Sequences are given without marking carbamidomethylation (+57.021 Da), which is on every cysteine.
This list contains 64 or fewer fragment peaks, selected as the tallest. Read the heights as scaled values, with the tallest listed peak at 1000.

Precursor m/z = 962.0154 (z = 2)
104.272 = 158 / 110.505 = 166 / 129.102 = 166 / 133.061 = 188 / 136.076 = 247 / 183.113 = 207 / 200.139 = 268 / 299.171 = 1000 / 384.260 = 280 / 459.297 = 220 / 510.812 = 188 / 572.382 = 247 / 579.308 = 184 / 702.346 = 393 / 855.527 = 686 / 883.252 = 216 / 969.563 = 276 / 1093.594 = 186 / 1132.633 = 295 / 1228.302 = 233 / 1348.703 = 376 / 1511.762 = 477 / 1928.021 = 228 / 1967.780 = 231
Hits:
  IANLYDTYNPSVLQAIK - 0.99
Modifications: none | Monoisotopic mass: 1922.0149 Da | Matched intensity: 56% | Cleavages seen: 8 of 16 | Observed mass: 1922.016 Da | Stretches of unproven order: I1-N3, D6-T7, P10-V12, Q14-K17
Fragment ions:
459.297  y_4
572.382  y_5
855.527  y_8
969.563  y_9
1132.633  y_10
1348.703  y_12
1511.762  y_13
299.171  b_3
129.102  y_1-H2O
136.076  imm Y

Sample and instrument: Proteolysis: trypsin. Mass spectrometer Q Exactive HF, fragmentation HCD.